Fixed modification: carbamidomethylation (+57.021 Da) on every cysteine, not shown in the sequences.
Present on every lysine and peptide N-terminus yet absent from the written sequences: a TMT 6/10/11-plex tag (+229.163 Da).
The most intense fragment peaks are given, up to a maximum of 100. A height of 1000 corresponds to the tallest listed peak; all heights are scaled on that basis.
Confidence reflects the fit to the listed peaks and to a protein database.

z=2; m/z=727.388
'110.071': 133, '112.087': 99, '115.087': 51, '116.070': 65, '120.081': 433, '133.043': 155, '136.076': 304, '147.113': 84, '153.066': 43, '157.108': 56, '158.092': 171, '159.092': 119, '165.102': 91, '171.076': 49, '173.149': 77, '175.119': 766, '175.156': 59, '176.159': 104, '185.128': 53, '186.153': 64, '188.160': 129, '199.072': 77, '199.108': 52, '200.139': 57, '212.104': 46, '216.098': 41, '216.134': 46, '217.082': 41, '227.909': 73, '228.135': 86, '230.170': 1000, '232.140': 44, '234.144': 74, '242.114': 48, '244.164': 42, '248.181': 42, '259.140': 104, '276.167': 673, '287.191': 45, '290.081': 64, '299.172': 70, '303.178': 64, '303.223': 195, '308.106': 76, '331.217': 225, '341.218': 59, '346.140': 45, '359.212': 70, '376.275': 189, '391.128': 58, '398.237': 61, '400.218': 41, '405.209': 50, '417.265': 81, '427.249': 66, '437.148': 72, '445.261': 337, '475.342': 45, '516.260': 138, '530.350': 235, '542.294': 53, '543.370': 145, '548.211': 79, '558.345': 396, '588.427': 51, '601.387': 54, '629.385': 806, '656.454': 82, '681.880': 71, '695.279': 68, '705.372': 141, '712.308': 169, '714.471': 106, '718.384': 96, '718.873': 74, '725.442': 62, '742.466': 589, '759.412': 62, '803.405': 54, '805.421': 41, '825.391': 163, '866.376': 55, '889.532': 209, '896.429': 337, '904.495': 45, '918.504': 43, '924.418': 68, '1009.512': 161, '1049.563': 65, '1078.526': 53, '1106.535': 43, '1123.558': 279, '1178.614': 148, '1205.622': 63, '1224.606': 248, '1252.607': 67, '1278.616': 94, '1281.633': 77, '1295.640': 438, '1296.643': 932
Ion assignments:
- 112.087: imm(R-NH3)
- 120.081: imm(F)
- 133.043: imm(C(cam))
- 157.108: y1-H2O
- 158.092: y1-NH3
- 175.119: y1
- 185.128: internal-IA
- 200.139: internal-NI-CO
- 228.135: internal-NI
- 230.170: whole tag
- 259.140: y2-NH3
- 276.167: y2
- 290.081: internal-CE
- 299.172: internal-NIA
- 303.223: a1
- 308.106: internal-FC
- 331.217: b1
- 391.128: internal-CET
- 405.209: y3
- 417.265: a2
- 427.249: b2-H2O
- 437.148: internal-FCE
- 445.261: b2
- 530.350: a3
- 548.211: y4-NH3
- 558.345: b3
- 601.387: a4
- 629.385: b4
- 695.279: y5-NH3
- 712.308: y5
- 714.471: a5
- 718.384: p-H2O++
- 718.873: p-NH3++
- 725.442: b5-NH3
- 742.466: b5
- 825.391: y6
- 889.532: b6
- 896.429: y7
- 1009.512: y8
- 1049.563: b7
- 1106.535: y9-NH3
- 1123.558: y9
- 1178.614: b8
ID: TNIAIFCETR - 0.99
Modified residues: only the fixed ones | Theoretical neutral mass: 1452.7598 Da | Intensity explained: 62% | Bond coverage: 9 of 9 | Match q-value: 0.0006 | Protein: Fatty acid CoA ligase Acsl3 (ACSL3, O95573) | Protein positions: 160-169 | Protein's organism: Homo sapiens | Measured neutral mass: 1452.761 Da

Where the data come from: Sample from Homo sapiens. Sample details: strain: HEK293; material: cell lysate; treatment: anti-myc co-immunoprecipitation (PMP22 bait); extract: anti-myc immunoprecipitate; method: TMT 6-plex, MudPIT LC-MS/MS. Digestion was done with trypsin. The experiment used HCD for fragmentation.